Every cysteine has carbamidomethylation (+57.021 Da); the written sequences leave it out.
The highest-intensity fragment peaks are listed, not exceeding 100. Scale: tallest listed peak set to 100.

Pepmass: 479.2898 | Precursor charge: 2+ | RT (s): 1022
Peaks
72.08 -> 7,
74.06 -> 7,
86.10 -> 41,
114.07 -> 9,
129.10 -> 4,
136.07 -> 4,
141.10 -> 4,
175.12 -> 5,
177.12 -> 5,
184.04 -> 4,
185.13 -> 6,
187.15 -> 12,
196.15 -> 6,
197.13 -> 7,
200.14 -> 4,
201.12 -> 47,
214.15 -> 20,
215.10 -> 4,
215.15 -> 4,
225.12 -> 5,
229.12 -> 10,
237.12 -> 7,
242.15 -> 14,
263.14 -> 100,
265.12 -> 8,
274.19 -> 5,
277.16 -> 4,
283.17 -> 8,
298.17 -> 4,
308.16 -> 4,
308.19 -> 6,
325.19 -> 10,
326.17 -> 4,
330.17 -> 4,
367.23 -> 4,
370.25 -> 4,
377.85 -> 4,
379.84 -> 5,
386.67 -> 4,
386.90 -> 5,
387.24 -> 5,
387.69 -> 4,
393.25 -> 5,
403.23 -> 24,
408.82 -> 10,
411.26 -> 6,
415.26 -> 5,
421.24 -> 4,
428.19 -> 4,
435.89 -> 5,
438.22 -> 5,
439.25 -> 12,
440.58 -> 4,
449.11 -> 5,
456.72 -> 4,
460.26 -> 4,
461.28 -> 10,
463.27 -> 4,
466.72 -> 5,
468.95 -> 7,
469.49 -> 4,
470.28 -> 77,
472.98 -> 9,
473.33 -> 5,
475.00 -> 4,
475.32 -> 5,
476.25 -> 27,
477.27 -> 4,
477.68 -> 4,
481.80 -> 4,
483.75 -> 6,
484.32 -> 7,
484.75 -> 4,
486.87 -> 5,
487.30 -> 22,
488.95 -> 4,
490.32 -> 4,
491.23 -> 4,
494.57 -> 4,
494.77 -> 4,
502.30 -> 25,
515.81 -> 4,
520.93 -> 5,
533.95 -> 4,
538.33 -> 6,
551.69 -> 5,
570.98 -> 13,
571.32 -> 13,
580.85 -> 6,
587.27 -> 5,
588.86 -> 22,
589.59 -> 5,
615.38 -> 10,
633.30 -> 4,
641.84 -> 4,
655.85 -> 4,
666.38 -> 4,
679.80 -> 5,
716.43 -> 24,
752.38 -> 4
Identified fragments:
175.12: y1 +R
274.19: y2 +V
403.23: y3 +E
502.30: y4 +V
615.38: y5 +L
308.19: y5 2+
716.43: y6 +T
415.26: y7 2+ +L
242.15: b2 +QL
225.12: b2-NH3
325.19: b3-H2O
326.17: b3-NH3
439.25: b4-NH3
538.33: b5-NH3
666.38: b6-H2O
214.15: a2
470.28: precursor-H2O 2+
72.08: immonium V
86.10: immonium L/I
Top candidate: QLTLVEVR, probability 99%
Modifications: none | Precursor mass error: -0.5 ppm | Intensity explained: 33% | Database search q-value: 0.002 | Order not shown by the fragments: none

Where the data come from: Protein cleavage by trypsin. Fragmentation used: CID.